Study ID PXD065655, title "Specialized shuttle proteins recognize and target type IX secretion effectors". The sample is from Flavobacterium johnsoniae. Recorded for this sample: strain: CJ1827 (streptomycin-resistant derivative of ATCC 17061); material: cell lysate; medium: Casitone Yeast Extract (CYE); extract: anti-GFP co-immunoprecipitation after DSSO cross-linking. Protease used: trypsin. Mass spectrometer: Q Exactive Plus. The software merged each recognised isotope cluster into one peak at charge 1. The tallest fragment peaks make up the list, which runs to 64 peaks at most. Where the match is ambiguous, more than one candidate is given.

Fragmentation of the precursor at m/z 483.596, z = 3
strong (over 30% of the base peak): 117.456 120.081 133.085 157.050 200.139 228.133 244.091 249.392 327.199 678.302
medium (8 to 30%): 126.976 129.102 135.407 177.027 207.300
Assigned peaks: imm(F) (120.081); y1-H2O (129.102); a2 (200.139); b2 (228.133); internal NE (244.091); b3 (327.199); y6 (678.302)
Top candidate: NLVIAFISSNENK (confidence 0.90)
Molecular formula: C64H105N17O21 | Calculated mass: 1447.7671 Da | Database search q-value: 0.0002 | From protein: adenosine deaminase (Fjoh_3493, A5FE69) | Protein positions: 258-270 | Protein's organism: Flavobacterium johnsoniae | Residues whose order the peaks leave open: N1-L2, I4-I7, S8-K13